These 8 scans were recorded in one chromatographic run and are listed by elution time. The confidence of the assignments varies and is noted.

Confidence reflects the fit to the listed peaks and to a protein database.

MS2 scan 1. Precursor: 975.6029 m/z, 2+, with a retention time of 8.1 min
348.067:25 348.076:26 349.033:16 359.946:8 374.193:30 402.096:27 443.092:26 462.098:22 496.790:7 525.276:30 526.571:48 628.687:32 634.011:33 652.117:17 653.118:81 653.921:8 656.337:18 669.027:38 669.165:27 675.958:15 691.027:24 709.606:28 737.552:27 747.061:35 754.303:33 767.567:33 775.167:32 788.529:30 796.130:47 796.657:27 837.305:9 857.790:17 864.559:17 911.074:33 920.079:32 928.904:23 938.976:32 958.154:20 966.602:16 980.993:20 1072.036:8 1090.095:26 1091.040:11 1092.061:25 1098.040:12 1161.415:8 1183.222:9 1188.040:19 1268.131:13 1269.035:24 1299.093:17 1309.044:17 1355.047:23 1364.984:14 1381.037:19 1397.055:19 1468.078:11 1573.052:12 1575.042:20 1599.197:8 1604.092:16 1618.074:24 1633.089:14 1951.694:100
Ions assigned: no ion series assigned
Best candidate: no peptide assigned

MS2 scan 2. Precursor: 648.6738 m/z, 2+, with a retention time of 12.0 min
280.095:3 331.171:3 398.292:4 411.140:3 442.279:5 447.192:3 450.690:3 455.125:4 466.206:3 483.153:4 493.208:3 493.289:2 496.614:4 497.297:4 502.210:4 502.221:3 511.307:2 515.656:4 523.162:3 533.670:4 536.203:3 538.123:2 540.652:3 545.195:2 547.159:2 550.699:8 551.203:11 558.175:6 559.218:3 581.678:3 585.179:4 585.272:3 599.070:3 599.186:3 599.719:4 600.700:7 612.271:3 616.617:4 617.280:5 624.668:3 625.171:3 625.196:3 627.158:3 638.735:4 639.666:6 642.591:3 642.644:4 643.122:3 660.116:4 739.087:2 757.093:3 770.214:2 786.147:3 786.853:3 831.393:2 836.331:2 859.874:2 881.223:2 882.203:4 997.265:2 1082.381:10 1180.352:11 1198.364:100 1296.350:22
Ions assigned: no ion series assigned
Best candidate: no confident match

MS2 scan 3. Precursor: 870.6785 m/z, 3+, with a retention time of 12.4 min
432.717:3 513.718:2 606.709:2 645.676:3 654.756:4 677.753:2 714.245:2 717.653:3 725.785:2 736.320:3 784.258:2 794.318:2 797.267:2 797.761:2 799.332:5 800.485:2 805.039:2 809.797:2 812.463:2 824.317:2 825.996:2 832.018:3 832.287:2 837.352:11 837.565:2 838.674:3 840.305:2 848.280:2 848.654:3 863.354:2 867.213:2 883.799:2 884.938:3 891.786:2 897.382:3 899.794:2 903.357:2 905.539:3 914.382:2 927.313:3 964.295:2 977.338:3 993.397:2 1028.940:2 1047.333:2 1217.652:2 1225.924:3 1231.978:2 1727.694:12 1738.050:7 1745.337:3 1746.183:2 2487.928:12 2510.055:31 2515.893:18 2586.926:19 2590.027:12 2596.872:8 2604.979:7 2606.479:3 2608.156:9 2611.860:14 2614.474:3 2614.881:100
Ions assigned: no ion series assigned
Best candidate: none found

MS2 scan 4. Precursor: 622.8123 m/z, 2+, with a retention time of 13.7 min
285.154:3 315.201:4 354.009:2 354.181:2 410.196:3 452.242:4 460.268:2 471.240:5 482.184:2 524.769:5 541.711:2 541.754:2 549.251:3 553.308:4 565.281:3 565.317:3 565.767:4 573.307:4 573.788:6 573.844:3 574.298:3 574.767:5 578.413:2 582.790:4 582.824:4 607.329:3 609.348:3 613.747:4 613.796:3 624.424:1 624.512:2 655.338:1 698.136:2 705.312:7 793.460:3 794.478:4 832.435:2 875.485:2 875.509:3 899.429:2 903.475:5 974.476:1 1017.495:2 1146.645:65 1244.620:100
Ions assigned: no ion series assigned
Best candidate: unknown

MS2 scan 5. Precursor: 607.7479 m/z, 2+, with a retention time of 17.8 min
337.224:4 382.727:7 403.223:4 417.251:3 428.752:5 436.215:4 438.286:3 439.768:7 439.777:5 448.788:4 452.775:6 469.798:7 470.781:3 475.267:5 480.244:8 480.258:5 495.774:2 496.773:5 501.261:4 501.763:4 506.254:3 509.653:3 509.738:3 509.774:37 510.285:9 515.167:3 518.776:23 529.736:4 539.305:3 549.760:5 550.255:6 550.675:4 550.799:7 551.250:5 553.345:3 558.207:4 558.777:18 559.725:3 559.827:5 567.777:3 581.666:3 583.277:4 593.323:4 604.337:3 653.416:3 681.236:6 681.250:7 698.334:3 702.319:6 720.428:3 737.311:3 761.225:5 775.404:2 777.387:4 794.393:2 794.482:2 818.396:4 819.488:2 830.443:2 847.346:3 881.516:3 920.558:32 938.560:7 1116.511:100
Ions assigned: no ion series assigned
Best candidate: unassigned

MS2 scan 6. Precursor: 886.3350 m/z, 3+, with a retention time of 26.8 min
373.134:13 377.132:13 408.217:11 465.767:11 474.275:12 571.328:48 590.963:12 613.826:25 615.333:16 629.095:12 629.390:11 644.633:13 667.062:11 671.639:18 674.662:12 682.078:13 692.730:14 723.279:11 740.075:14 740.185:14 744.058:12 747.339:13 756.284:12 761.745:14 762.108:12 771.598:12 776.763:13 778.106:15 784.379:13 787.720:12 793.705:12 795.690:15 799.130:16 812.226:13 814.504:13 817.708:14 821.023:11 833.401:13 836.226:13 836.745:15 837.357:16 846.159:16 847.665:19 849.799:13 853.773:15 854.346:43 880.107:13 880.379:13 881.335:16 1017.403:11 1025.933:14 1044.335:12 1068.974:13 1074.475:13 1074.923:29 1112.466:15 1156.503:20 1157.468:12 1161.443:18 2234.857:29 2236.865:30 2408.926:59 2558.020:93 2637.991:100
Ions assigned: no ion series assigned
Best candidate: unidentified

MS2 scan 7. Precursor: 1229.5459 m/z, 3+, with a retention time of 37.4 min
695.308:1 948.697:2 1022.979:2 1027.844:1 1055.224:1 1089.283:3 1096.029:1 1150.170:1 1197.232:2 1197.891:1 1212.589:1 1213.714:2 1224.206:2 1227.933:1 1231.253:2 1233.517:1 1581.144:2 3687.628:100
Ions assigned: no ion series assigned
Best candidate: unknown

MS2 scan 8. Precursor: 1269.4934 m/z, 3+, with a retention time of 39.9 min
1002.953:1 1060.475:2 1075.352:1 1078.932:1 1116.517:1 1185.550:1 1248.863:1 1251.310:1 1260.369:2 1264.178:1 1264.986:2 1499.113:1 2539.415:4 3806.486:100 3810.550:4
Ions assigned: no ion series assigned
Best candidate: no confident match

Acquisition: Sample from Homo sapiens. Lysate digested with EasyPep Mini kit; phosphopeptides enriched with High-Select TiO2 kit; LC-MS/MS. Conditions of this sample: strain: HEK293T; material: cell lysate; extract: TiO2 phosphopeptide enrichment; genotype: GFP only (control). The digesting enzyme was trypsin.